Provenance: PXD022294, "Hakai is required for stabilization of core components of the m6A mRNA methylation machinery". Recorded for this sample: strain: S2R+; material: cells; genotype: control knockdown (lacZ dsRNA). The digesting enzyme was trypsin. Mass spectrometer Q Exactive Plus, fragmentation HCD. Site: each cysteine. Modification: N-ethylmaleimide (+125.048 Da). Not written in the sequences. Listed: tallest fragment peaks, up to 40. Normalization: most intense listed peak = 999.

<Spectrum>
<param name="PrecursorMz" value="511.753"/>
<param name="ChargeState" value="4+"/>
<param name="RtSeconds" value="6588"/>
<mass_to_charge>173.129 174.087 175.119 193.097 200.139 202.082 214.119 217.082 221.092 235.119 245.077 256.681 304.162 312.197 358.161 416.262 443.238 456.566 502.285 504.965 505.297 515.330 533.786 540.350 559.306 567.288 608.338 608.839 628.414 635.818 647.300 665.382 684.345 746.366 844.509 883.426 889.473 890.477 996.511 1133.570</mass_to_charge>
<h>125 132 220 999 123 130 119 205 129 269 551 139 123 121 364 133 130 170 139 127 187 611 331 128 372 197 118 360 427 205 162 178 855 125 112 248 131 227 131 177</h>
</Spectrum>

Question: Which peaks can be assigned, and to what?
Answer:
  175.119 y1 +R
  304.162 y2 +E
  647.300 y5 +VDE
  746.366 y6 +V
  883.426 y7 +H
  996.511 y8 +I
  1133.570 y9 +H
  567.288 y9++
  635.818 y10++ +H
  684.345 y11++ +P
  456.566 y11+++
  221.092 b2 +GY
  193.097 a2
  358.161 int(DEL)

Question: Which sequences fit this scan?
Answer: GYDELVPHHIHVVDEER
ID confidence: 0.99

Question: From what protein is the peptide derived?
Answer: Glycogen debranching enzyme (CG9485-RB, C7LAB1), residues 791 to 807 (not unique: other genes encoding it, 3).

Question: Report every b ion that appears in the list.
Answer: b2.